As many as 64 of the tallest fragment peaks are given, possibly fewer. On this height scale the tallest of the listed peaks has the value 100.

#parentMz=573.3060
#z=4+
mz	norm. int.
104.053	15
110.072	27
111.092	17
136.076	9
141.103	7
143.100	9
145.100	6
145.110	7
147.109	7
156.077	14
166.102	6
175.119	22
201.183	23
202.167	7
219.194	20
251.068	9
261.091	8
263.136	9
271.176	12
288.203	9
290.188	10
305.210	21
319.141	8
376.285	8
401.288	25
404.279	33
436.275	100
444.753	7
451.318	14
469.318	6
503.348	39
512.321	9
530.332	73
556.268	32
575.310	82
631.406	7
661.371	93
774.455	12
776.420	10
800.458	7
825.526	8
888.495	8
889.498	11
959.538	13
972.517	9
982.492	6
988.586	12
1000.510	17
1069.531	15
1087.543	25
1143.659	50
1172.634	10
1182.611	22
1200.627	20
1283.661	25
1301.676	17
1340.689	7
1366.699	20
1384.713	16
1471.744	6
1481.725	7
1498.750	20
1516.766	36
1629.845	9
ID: NNK[+304.2054]DSHSLTTNIMEILR
P(correct): 0.99
Also possible: nothing close
Monoisotopic mass: 2289.2054 Da; Precursor mass error: -4.6 ppm; Intensity explained: 49%; Protein: Fibrinogen alpha chain (FGA, P02671); Species: Homo sapiens; Precursor neutral mass: 2289.195 Da
Identified fragments:
| m/z | ion |
|---|---|
| 661.371 | y5 |
| 530.332 | y4 |
| 1516.766 | b11 |
| 110.072 | imm H |
| 1283.661 | b9-H2O |
| 1087.543 | b7 |
| 401.288 | y3 |
| 1182.611 | b8-H2O |
| 175.119 | y1 |
| 305.210 | cleaved tag |
| 1498.750 | b11-H2O |
| 1200.627 | b8 |
| 1301.676 | b9 |
| 1000.510 | b6 |
| 1384.713 | b10-H2O |
| 104.053 | imm M |
| 1069.531 | b7-H2O |
| 774.455 | y6 |
| 271.176 | y2-NH3 |
| 776.420 | b4 |
| 1172.634 | a8 |
| 972.517 | y8-NH3 |
| 288.203 | y2 |
| 512.321 | y4-H2O |
| 1629.845 | b12 |
| 261.091 | internal ME |
| 888.495 | y7 |
| 444.753 | y7++ |
| 982.492 | b6-H2O |

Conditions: The origin of the sample is Homo sapiens. Proteins were cut into peptides with trypsin. The measurements were made on Q Exactive. Fragment peaks have been charge-reduced to 1+ wherever their charge could be determined.